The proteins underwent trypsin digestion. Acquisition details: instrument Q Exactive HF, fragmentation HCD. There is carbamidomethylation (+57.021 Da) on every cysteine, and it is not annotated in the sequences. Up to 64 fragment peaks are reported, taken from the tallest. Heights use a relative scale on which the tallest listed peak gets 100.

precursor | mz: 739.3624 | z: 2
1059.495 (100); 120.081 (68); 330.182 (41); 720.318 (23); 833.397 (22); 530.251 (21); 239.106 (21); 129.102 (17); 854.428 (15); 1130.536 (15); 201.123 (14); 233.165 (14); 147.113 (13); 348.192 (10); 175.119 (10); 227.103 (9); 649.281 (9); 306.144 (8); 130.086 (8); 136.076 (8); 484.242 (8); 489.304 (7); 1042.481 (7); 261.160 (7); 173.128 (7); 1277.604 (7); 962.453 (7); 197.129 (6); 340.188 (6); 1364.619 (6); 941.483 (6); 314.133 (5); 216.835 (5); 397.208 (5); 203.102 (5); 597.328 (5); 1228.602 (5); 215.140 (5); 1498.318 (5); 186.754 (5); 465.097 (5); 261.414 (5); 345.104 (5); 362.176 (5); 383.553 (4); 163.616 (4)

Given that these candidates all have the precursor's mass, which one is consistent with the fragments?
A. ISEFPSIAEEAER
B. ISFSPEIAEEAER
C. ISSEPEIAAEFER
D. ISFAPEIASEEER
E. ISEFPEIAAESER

Best fit: D
For the b and y ions, the match counts are 4 for A, 6 for B, 4 for C, 12 for D and 4 for E.

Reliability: 99%
Ions assigned:
120.081: Imm-F
173.128: a2
175.119: y1
201.123: b2
227.103: internal-PE
306.144: internal-SFA
330.182: b3-H2O
340.188: internal-PEI
348.192: b3
530.251: y9^2
649.281: y5
720.318: y6
833.397: y7
962.453: y8
1042.481: y9-NH3
1059.495: y9
1130.536: y10
1277.604: y11
1364.619: y12